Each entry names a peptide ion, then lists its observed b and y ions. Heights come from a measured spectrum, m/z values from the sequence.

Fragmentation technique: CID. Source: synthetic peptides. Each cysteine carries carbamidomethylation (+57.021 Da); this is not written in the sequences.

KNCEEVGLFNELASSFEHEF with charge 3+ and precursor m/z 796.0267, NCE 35
295.1288 2 y_2
432.1878 20 y_3
465.7211 3 b_8++
477.2036 1 y_8++
532.2184 3 b_4
533.7457 6 y_9++
539.2553 4 b_9++
561.2303 24 y_4
596.2768 4 b_10++
598.2669 2 y_10++
655.2884 6 y_11++
661.2610 47 b_5
708.2988 61 y_5
717.3401 46 b_12++
728.8226 9 y_12++
752.8586 56 b_13++
760.3294 19 b_6
795.3308 1 y_6
796.3747 2 b_14++
813.8754 8 y_14++
817.3509 9 b_7
839.8907 24 b_15++
863.4096 3 y_15++
882.3629 100 y_7
913.4249 32 b_16++
930.4349 23 b_8
953.4000 75 y_8
977.9462 51 b_17++
992.4521 1 y_17++
1046.4757 42 b_18++
1066.4840 26 y_9
1072.4675 1 y_18++
1077.5034 14 b_9
1110.9969 87 b_19++
1129.4890 5 y_19++
1191.5463 4 b_10
1195.5266 6 y_10
1309.5696 5 y_11
1320.5889 4 b_11
1433.6730 1 b_12
1456.6379 3 y_12

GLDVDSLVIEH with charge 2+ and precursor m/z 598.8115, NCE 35
171.1128 2 b_2
285.1194 7 y_2
286.1397 31 b_3
385.2082 20 b_4
398.2034 62 y_3
456.2453 2 y_8++
497.2718 51 y_4
500.2351 19 b_5
513.7587 8 y_9++
570.3008 9 y_10++
587.2672 10 b_6
610.3559 15 y_5
697.3879 36 y_6
700.3512 31 b_7
799.4196 47 b_8
812.4149 100 y_7
911.4833 26 y_8
912.5037 22 b_9
1026.5103 47 y_9
1041.5463 3 b_10

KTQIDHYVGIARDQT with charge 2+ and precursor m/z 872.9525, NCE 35
358.2085 3 b_3
471.2926 8 b_4
519.2521 5 y_4
586.3195 38 b_5
590.2892 22 y_5
691.8806 19 b_12++
694.3519 3 y_12++
703.3734 8 y_6
723.3784 16 b_6
749.3940 70 b_13++
758.3812 14 y_13++
760.3948 51 y_7
808.9050 49 y_14++
813.4233 89 b_14++
859.4632 30 y_8
886.4418 11 b_7
985.5101 22 b_8
1022.5266 32 y_9
1042.5316 5 b_9
1155.6157 16 b_10
1159.5854 100 y_10
1226.6528 5 b_11
1274.6124 27 y_11
1387.6964 8 y_12
1497.7809 5 b_13
1515.7550 3 y_13
1616.8027 5 y_14

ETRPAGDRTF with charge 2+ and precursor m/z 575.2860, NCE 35
382.1903 3 y_7++
387.1987 6 b_3
423.2350 14 y_3
442.2227 9 b_8++
460.2408 1 y_8++
484.2514 2 b_4
492.7465 6 b_9++
510.7647 100 y_9++
595.2834 3 y_5
727.3369 12 b_7
763.3734 20 y_7

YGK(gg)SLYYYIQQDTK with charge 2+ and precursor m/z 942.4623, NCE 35
363.1874 6 y_3
463.2299 38 b_3
491.2460 12 y_4
550.2620 15 b_4
619.3046 30 y_5
663.3461 44 b_5
697.3430 1 b_10++
732.3887 40 y_6
826.4094 61 b_6
832.4199 36 y_12++
860.9307 12 y_13++
869.4096 3 b_13++
895.4520 71 y_7
989.4727 44 b_7
1058.5153 94 y_8
1152.5360 27 b_8
1221.5786 100 y_9
1265.6201 43 b_9
1334.6627 32 y_10
1393.6787 15 b_10
1421.6947 62 y_11
1521.7373 10 b_11
1636.7642 16 b_12
1737.8119 2 b_13

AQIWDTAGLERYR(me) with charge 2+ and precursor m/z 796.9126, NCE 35
313.1870 2 b_3
352.1979 3 y_2
404.2272 1 y_6++
439.7458 1 y_7++
490.2696 100 y_8++
499.2664 3 b_4
508.2990 10 y_3
547.7831 5 y_9++
614.2933 4 b_5
637.3416 3 y_4
640.8228 8 y_10++
697.3647 8 y_11++
702.8489 1 b_12++
715.3409 3 b_6
750.4257 3 y_5
761.3940 3 y_12++
786.3781 2 b_7
807.4471 2 y_6
843.3995 2 b_8
878.4843 3 y_7
956.4836 2 b_9
979.5320 11 y_8
1085.5262 2 b_10
1094.5588 3 y_9
1241.6273 4 b_11
1280.6382 2 y_10
1404.6907 7 b_12

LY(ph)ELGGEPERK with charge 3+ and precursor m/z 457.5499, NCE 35
147.1128 1 y_1
152.1106 3 y_2++
265.1583 72 y_4++
303.2139 16 y_2
329.6796 1 y_5++
357.1210 18 b_2
358.1903 8 y_6++
386.7010 17 y_7++
432.2565 9 y_3
443.2431 16 y_8++
486.1636 17 b_3
507.7644 32 y_9++
529.3093 100 y_4
599.2477 14 b_4
612.7684 4 b_10++
629.2792 37 y_10++
656.2691 12 b_5
658.3519 2 y_5
713.2906 27 b_6
715.3734 2 y_6
772.3948 2 y_7
842.3332 16 b_7
1068.4286 1 b_9

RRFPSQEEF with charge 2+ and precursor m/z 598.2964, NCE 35
295.1288 2 y_2
313.2095 8 b_2
386.7143 10 b_6++
451.2356 62 b_7++
460.2779 12 b_3
515.7569 100 b_8++
736.3148 17 y_6
883.3832 8 y_7
1039.4844 4 y_8

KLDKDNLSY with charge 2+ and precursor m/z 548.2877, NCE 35
182.0812 46 y_1
242.1863 12 b_2
269.1132 72 y_2
357.2133 32 b_3
370.1847 4 y_6++
382.1973 8 y_3
414.2347 14 b_7++
457.7507 84 b_8++
484.2402 4 y_8++
485.3082 24 b_4
496.2402 10 y_4
600.3351 18 b_5
611.2672 6 y_5
714.3781 12 b_6
739.3621 26 y_6
827.4622 92 b_7
854.3890 66 y_7
914.4942 100 b_8
967.4731 88 y_8

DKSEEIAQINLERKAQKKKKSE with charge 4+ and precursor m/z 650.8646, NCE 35
244.1292 3 b_2
246.1448 1 y_4++
363.1874 2 y_3
410.9262 4 y_10+++
473.7876 3 y_8++
491.2824 2 y_4
529.6494 3 y_13+++
567.3441 4 y_14+++
575.9758 2 b_15+++
589.2464 3 b_5
610.0303 4 y_15+++
615.8857 4 y_10++
618.6620 5 b_16+++
619.3774 3 y_5
621.3223 3 b_11++
633.7094 13 y_16+++
661.3604 1 b_17+++
671.4040 8 y_17+++
680.4070 2 y_11++
702.3304 5 b_6
704.0587 2 b_18+++
714.4182 14 y_18+++
736.9490 3 y_12++
746.7570 3 b_19+++
747.4723 2 y_6
757.4324 24 y_19+++
763.8941 1 b_13++
773.3676 3 b_7
786.4431 100 y_20+++
789.4553 4 b_20+++
793.9705 13 y_13++
818.4660 1 b_21+++
827.9416 3 b_14++
829.1414 2 y_21+++
850.5125 5 y_14++
875.5309 1 y_7
901.4261 4 b_8
914.5418 5 y_15++
946.5680 1 y_8
950.0604 11 y_16++
1006.6024 3 y_17++
1071.1237 4 y_18++

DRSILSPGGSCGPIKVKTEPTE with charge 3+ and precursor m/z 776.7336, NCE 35
249.1081 4 y_2
272.1353 2 b_2
346.1609 27 y_3
359.1674 2 b_3
385.2138 1 b_7++
442.2352 3 b_9++
466.2584 2 y_8++
472.2514 5 b_4
475.2035 1 y_4
485.7513 2 b_10++
571.3268 5 y_10++
576.2512 2 y_5
585.3355 25 b_5
594.2773 2 b_12++
599.8375 7 y_11++
642.8037 4 b_13++
672.3675 43 b_6
679.8528 5 y_12++
699.3457 6 b_14++
704.3461 15 y_6
723.3689 6 y_13++
751.8796 3 y_14++
763.3932 2 b_15++
769.4203 1 b_7
803.4146 21 y_7
812.9274 26 b_16++
826.4418 6 b_8
828.9167 24 y_16++
872.4327 12 y_17++
876.9749 21 b_17++
883.4632 9 b_9
927.4987 7 b_18++
928.9747 6 y_18++
931.5095 16 y_8
970.4952 17 b_10
985.5168 4 y_19++
992.0200 100 b_19++
1029.0328 9 y_20++
1040.5464 3 b_20++
1044.5935 3 y_9
1091.0703 1 b_21++
1130.5259 9 b_11
1141.6464 8 y_10
1187.5474 13 b_12
1198.6677 6 y_11
1397.6842 10 b_14